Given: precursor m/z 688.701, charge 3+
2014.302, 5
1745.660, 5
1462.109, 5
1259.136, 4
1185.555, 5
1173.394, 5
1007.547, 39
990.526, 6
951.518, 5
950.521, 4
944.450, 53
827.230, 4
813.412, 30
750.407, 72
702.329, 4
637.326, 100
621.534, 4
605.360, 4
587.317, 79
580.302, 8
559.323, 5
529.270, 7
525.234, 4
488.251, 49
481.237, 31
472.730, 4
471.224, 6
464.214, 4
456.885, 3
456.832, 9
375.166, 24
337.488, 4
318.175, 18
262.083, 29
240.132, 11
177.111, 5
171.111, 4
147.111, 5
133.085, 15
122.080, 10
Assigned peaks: 147.111 is y1 +K; 318.175 is y3 +NG; 481.237 is y4 +Y; 580.302 is y5 +V; 637.326 is y6 +G; 750.407 is y7 +I; 950.521 is y9 +SI; 1007.547 is y10 +G; 262.083 is b2 +NM[+15.9949]; 375.166 is b3 +I; 488.251 is b4 +I; 587.317 is b5 +V; 813.412 is b7 +PE; 944.450 is b8 +M; 464.214 is y4-NH3; 990.526 is y10-NH3; 471.224 is b4-NH3; 559.323 is a5; 171.111 is int IG; 951.518 is y9 13C
Rank 1: NM[+15.9949]IIVPEMIGSIIGVYNGK - secure, 99%
Modified residues: oxidation on M2 | Calculated monoisotopic mass: 2063.0795 Da | Bond coverage: 14 of 18 | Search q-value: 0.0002 | Observed mass: 2063.081 Da

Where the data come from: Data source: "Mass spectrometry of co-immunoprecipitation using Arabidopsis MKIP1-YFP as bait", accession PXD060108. The sample originates from Arabidopsis thaliana. Recorded for this sample: strain: Col-0; extract: anti-YFP co-immunoprecipitate. The digesting enzyme was trypsin. The measurements were made on Q Exactive. These are deconvoluted peaks, so an ion of higher charge, the precursor included, can appear at its 1+ m/z.